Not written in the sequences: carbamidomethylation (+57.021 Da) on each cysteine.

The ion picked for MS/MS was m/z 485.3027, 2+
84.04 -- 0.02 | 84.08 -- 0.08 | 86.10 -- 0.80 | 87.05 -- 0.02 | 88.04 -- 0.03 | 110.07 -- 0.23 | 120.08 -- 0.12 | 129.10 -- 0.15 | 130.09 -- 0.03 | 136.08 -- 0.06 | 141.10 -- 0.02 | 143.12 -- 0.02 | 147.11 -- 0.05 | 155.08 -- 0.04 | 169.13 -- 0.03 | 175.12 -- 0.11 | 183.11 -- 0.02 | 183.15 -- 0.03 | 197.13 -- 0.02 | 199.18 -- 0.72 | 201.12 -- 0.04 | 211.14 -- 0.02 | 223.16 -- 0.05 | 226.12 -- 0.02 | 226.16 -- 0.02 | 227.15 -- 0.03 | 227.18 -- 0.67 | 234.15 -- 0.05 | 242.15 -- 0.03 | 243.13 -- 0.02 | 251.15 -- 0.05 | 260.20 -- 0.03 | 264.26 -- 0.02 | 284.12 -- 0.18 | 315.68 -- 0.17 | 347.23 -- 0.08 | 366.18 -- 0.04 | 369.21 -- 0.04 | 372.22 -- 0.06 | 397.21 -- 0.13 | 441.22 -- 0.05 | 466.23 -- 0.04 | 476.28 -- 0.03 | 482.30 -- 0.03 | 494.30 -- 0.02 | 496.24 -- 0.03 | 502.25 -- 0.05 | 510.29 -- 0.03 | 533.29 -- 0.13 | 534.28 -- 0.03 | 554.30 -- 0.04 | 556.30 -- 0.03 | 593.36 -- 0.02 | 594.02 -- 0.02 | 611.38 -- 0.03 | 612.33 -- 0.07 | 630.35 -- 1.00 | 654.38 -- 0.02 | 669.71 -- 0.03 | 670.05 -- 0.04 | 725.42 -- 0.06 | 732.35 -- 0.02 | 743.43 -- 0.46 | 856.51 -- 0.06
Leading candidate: LLLPGELSK - near certain
Modified residues: none | Elemental formula: C45H80N10O13 | Error: +0.2 ppm | Explained intensity: 78% | Bonds covered: 8 of 8 | From protein: Histone H2B (TGME49_209910, A0A125YMF5) | Protein's organism: Toxoplasma gondii | Precursor neutral mass: 968.591 Da
Assignments: 84.04 [imm E-H2O], 84.08 [imm K-NH3], 86.10 [imm L/I], 129.10 [y1-H2O], 130.09 [y1-NH3], 147.11 [y1], 155.08 [internal-PG], 183.11 [internal-LS-H2O], 183.15 [internal-LP-CO], 199.18 [a2], 201.12 [internal-LS], 211.14 [internal-LP], 227.18 [b2], 234.15 [y2], 243.13 [internal-EL], 284.12 [internal-PGE], 315.68 [y6++], 347.23 [y3], 372.22 [y7++], 397.21 [internal-LPGE], 476.28 [y4], 533.29 [y5], 612.33 [y6-H2O], 630.35 [y6], 725.42 [y7-H2O], 743.43 [y7], 856.51 [y8]

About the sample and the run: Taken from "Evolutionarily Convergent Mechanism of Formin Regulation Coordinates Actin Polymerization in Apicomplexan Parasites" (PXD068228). The sample comes from Toxoplasma gondii ME49. Proteins were subjected to digestion with trypsin. Tandem mass spectra were obtained on Orbitrap Eclipse.